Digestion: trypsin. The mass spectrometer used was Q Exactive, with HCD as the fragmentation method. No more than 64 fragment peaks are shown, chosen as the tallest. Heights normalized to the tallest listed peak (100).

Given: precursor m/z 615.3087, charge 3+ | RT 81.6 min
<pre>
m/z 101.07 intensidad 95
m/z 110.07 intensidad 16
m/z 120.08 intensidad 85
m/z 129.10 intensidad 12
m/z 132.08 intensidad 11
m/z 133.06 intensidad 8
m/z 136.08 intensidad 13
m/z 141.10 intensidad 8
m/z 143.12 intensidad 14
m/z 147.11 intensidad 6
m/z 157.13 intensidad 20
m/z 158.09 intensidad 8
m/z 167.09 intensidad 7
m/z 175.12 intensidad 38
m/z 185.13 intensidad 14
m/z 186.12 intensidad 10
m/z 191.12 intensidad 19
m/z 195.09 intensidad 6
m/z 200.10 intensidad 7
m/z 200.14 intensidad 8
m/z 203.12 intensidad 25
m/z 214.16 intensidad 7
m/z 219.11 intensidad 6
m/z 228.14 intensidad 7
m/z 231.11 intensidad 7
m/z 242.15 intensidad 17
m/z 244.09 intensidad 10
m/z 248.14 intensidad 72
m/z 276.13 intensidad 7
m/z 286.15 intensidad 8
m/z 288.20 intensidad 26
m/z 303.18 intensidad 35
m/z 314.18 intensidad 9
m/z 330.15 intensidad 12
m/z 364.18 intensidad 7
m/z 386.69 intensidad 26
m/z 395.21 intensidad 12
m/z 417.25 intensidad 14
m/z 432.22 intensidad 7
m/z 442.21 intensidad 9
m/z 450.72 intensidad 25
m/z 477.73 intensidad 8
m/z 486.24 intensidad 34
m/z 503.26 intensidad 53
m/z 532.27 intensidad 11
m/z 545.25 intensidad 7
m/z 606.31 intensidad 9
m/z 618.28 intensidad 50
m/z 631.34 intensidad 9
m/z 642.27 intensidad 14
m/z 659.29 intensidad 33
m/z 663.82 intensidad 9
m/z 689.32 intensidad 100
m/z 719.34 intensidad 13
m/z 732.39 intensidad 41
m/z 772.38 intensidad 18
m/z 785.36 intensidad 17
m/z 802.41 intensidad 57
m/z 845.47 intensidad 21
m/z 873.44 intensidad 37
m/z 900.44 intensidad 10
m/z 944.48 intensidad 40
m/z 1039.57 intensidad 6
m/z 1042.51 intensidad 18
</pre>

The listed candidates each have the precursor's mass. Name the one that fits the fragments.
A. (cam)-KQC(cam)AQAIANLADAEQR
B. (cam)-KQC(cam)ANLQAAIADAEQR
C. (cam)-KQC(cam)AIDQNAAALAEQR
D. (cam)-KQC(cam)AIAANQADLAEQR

Answer B: (cam)-KQC(cam)ANLQAAIADAEQR. b and y ions matched to peaks: 11 for A, 20 for B, 7 for C and 9 for D.

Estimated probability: 85%
Peaks accounted for: 175.12 is y1 | 303.18 is y2 | 432.22 is y3 | 503.26 is y4 | 618.28 is y5 | 689.32 is y6 | 802.41 is y7 | 873.44 is y8 | 944.48 is y9 | 186.12 is b1 | 314.18 is b2 | 545.25 is b4 | 659.29 is b5 | 330.15 is b5 2+ | 772.38 is b6 | 386.69 is b6 2+ | 900.44 is b7 | 450.72 is b7 2+ | 486.24 is b8 2+ | 1042.51 is b9 | 158.09 is y1-NH3 | 286.15 is y2-NH3 | 642.27 is b5-NH3 | 442.21 is b7-NH3 2+ | 477.73 is b8-NH3 2+ | 157.13 is internal AI-CO | 185.13 is internal AI | 200.10 is internal QA | 200.14 is internal NL-CO | 214.16 is internal LQ-CO | 228.14 is internal NL | 242.15 is internal LQ | 101.07 is immonium Q